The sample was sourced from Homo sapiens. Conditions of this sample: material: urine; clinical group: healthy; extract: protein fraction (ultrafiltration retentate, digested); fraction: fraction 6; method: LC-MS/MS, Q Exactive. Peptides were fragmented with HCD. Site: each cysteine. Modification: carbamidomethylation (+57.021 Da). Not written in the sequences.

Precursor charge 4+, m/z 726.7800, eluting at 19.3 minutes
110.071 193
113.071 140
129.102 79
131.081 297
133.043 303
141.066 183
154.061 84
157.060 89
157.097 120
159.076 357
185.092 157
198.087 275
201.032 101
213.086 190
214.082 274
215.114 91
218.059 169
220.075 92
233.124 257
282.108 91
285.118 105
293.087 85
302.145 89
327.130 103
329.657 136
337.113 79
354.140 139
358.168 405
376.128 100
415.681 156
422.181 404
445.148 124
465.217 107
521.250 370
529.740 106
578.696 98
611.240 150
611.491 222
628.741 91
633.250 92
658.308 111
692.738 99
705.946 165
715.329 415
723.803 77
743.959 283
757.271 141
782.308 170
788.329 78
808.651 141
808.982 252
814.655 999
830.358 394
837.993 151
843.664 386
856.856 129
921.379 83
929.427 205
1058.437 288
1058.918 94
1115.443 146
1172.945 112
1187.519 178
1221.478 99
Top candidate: GTGCSPDNGGCEHECVEEVDGHVSCR
Probability correct: 99%
Mods: only the fixed ones
Theoretical neutral mass: 2903.0963 Da
Precursor error: -1.9 ppm
Intensity explained: 70%
Order not fixed by the main ion series: G1-T2, G3-C4, G9-C11, C15-V16, S24-R26
Peaks accounted for:
110.071 193 Imm-H
113.071 140 n/a
129.102 79 n/a
131.081 297 a2+
133.043 303 Imm-C(cam)
141.066 183 b2-H2O+
154.061 84 n/a
157.060 89 n/a
157.097 120 internal SP-CO
159.076 357 b2+
185.092 157 internal SP
198.087 275 b3-H2O+
201.032 101 n/a
213.086 190 internal PD
214.082 274 n/a
215.114 91 n/a
218.059 169 internal GC
220.075 92 n/a
233.124 257 n/a
282.108 91 n/a
285.118 105 n/a
293.087 85 n/a
302.145 89 n/a
327.130 103 internal PDN
329.657 136 y5++
337.113 79 n/a
354.140 139 n/a
358.168 405 y6++
376.128 100 b4+
415.681 156 y7++
422.181 404 y3+
445.148 124 b5-H2O+
465.217 107 y8++
521.250 370 y4+
529.740 106 y9++
578.696 98 n/a
611.240 150 n/a
611.491 222 n/a
628.741 91 n/a
633.250 92 n/a
658.308 111 y5+
692.738 99 n/a
705.946 165 y18+++
715.329 415 y6+
723.803 77 y12++
743.959 283 y19+++
757.271 141 n/a
782.308 170 y20+++
788.329 78 y13++
808.651 141 n/a
808.982 252 n/a
814.655 999 y21+++
830.358 394 y7+
837.993 151 n/a
843.664 386 y22+++
856.856 129 y14++
921.379 83 y15++
929.427 205 y8+
1058.437 288 n/a
1058.918 94 n/a
1115.443 146 y19++
1172.945 112 y20++
1187.519 178 y10+
1221.478 99 y21++